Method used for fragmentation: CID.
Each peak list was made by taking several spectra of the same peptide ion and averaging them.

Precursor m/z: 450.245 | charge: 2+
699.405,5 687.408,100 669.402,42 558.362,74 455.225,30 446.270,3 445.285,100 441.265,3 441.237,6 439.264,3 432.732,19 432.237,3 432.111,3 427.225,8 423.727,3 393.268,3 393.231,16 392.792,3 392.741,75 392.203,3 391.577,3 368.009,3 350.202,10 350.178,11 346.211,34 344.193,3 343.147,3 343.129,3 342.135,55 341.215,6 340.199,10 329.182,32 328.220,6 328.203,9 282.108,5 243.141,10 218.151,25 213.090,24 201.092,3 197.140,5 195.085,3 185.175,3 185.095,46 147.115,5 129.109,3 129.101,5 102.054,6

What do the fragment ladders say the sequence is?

The precursor sits at m/z 450.245 with charge 2+, so the neutral mass is 898.475 Da.

The y series goes from the C-terminus, and its starting value is water plus a proton (19.018):
y1 147.115: +128.097 = K
y2 218.151: +71.036 = A
y3 346.211: +128.060 = Q
y4 445.285: +99.074 = V
y5 558.362: +113.077 = L/I
y6 687.408: +129.046 = E
Difference between MH+ and the last y ion: 212.07 = possibly D + P

b series (read from the N-terminus; start 1.007, a proton):
b2 213.090: +212.083 = possibly D + P
b3 342.135: +129.045 = E
b4 455.225: +113.090 = L/I

What the steps support is <212.083>ELVQAK; they leave the rest open. L is written for L/I.

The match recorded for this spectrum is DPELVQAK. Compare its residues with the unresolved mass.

212.083: DP, 212.080 by calculation
Peptide mass: 898.476 Da (calculated).

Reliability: high
Fragment assignments: 147.115 (y1), 218.151 (y2), 346.211 (y3), 445.285 (y4), 558.362 (y5), 687.408 (y6), 344.193 (y6++), 392.741 (y7++), 213.090 (b2), 342.135 (b3), 455.225 (b4), 129.101 (y1-H2O), 328.203 (y3-H2O), 329.182 (y3-NH3), 669.402 (y6-H2O), 195.085 (b2-H2O), 185.095 (a2), 427.225 (a4), 441.237 (parent-H2O++), 243.141 (int. EL), 439.264 (int. PELV), 102.054 (immonium E)